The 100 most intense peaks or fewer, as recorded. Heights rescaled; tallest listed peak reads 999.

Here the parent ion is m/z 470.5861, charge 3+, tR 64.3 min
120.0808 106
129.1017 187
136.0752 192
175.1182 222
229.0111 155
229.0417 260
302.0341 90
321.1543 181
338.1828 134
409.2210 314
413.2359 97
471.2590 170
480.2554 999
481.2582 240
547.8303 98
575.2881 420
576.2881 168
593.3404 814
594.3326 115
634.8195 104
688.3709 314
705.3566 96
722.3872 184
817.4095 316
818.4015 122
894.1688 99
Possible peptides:
#1 KM(+15.99)ALDIEIAAYR 0.99
Modifications: oxidation on M2; Chemical formula: C62H104N16O19S; Calculated monoisotopic mass: 1408.7384 Da; Backbone bonds with an ion: 7 of 11; Precursor neutral mass: 1408.736 Da; Residues the ladder does not order: K1-D5
Fragment matches:
136.0752,imm Y
175.1182,y(1)
321.1543,y(2)-NH3
338.1828,y(2)
409.2210,y(3)
480.2554,y(4)
481.2582,y(4) iso1
575.2881,b(5)
576.2881,b(5) iso1
593.3404,y(5)
688.3709,b(6)
705.3566,y(6)-NH3
722.3872,y(6)
817.4095,b(7)

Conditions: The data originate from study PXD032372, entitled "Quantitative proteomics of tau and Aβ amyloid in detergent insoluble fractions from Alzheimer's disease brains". Sample organism: Homo sapiens. Sample details: material: frontal cortex; clinical group: Alzheimer's disease. Digestion: Lys-N. Fragmentation by HCD; spectra measured on Orbitrap Eclipse.